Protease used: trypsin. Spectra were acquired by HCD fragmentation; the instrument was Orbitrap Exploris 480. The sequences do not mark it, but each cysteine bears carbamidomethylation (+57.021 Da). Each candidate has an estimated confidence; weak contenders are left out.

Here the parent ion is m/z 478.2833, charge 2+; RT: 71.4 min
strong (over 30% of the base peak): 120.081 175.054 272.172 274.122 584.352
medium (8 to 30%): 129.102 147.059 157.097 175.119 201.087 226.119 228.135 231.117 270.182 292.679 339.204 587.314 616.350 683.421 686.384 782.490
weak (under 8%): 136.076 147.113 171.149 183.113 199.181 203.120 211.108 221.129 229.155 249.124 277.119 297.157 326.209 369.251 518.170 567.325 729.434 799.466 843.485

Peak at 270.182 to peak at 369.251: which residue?
A residue mass of 99.068, that of valine (V), matches the observed gap of 99.069.

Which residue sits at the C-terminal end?
Arginine, symbol R.

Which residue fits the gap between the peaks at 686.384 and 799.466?
The separation is 113.082, consistent with leucine or isoleucine (L/I) at residue mass 113.084.

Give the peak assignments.
272.172 is y_2+ | 129.102 is a_1+ | 157.097 is b_1+ | 270.182 is b_2+ | 175.119 is y_1+ | 686.384 is y_6+ | 587.314 is y_5+ | 369.251 is b_3+ | 799.466 is y_7+

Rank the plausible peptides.
(carb)-LIVVTDPR [0.90]

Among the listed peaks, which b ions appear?
b1, b2 and b3.

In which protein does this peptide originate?
Small ribosomal subunit protein uS2 (RPS0, A0ABP0ALX4, Sporothrix eucalyptigena), residues 123 to 130; the same sequence is also encoded elsewhere (other genes: 1).

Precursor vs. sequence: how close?
Calculated m/z 478.2822 implies an error of +2.3 ppm.